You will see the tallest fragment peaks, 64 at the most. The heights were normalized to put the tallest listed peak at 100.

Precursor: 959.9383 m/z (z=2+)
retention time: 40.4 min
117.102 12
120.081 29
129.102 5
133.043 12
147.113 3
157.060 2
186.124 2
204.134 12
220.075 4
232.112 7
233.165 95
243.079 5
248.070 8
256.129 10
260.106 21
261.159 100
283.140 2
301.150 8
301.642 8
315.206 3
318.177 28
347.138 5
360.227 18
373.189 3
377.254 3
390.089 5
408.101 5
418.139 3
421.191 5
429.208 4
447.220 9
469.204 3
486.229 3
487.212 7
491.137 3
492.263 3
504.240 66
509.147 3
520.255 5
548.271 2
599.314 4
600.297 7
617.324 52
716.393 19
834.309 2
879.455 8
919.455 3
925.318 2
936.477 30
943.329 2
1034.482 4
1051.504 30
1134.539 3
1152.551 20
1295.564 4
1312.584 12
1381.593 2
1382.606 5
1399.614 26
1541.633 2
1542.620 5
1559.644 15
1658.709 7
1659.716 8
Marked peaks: imm(F) at 120.081, y1-H2O+ at 129.102, imm(C(cam)) at 133.043, y1+ at 147.113, y2-H2O+ at 186.124, y2+ at 204.134, int(C(+57.02)S-CO) at 220.075, int(VC(+57.02)-CO) at 232.112, a2+ at 233.165, int(C(+57.02)S) at 248.070, int(VC(+57.02)) at 260.106, b2+ at 261.159, y3-NH3+ at 301.150, y3+ at 318.177, int(VC(+57.02)S) at 347.138, b3+ at 360.227, int(IVC(+57.02)) at 373.189, int(C(+57.02)SC(+57.02)-H2O) at 390.089, int(C(+57.02)SC(+57.02)) at 408.101, y4-H2O+ at 429.208, y4+ at 447.220, y5-H2O+ at 486.229, y5-NH3+ at 487.212, a4+ at 492.263, y5+ at 504.240, int(C(+57.02)SC(+57.02)T) at 509.147, b4+ at 520.255, y6-H2O+ at 599.314, y6-NH3+ at 600.297, y6+ at 617.324, y7+ at 716.393, y8+ at 879.455, y9-NH3+ at 919.455, y9+ at 936.477, y10-NH3+ at 1034.482, y10+ at 1051.504, y11-H2O+ at 1134.539, y11+ at 1152.551, y12-NH3+ at 1295.564, y12+ at 1312.584, y13-H2O+ at 1381.593, y13+ at 1399.614, y14-H2O+ at 1541.633, y14-NH3+ at 1542.620, y14+ at 1559.644, y15+ at 1658.709, y15+ iso1 at 1659.716
Interpretation: FIVC(+57.02)SC(+57.02)TN(+0.98)GYVLGENGK
Match probability: 0.99
Chemical formula: C82H127N21O28S2
Error: +1.0 ppm
Protein's organism: Xenopus laevis
Stretches of unproven order: F1-I2

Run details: organism=Xenopus laevis. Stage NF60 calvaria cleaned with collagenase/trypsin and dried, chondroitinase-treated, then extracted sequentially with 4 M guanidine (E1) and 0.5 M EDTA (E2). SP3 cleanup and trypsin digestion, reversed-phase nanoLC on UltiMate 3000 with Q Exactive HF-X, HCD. The sample: material: calvaria bone (frontoparietal); time: stage NF60 (metamorphic tadpole). The protease here was trypsin. Mass spectrometer: Q Exactive HF-X. Fragmentation method: HCD.